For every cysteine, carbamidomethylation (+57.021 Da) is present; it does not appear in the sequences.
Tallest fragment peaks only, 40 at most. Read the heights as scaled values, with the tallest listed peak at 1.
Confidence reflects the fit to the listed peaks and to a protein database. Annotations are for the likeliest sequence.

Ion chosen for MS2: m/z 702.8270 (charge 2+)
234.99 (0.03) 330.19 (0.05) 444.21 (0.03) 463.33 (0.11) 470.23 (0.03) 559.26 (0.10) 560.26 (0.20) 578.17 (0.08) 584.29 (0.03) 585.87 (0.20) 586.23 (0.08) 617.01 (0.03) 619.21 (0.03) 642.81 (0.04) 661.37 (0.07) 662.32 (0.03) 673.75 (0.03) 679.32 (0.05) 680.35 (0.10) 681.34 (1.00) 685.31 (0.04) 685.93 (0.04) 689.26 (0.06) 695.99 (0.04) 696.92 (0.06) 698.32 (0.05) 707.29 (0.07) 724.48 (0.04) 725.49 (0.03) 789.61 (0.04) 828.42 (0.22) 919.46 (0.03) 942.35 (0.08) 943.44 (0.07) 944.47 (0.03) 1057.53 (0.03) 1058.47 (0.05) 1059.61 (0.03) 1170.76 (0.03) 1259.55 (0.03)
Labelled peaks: 470.23 = y(3), 584.29 = y(4), 681.34 = y(5), 828.42 = y(6), 942.35 = y(7), 1057.53 = y(8), 1170.76 = y(9), 585.87 = y(9)(2+), 234.99 = b(2), 463.33 = b(4), 724.48 = b(6), 330.19 = b(3)-H2O, 559.26 = b(5)-H2O, 560.26 = b(5)-NH3, 707.29 = b(6)-NH3
Suggested sequence: FSLDNFPNCYK
P(correct): 0.99
Next best: -
Elemental formula: C64H89N15O19S
Error: +15.3 ppm
Explained intensity: 65%
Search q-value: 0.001

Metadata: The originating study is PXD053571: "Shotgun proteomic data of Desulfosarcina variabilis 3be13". The sample was obtained from Desulfosarcina variabilis str. Montpellier. The sample: strain: 3be13; material: cell pellet. Peptides were generated by digestion with trypsin. Data were collected on Bruker Daltonics amaZon series. Fragment masses are of low resolution, good to about 0.5 m/z.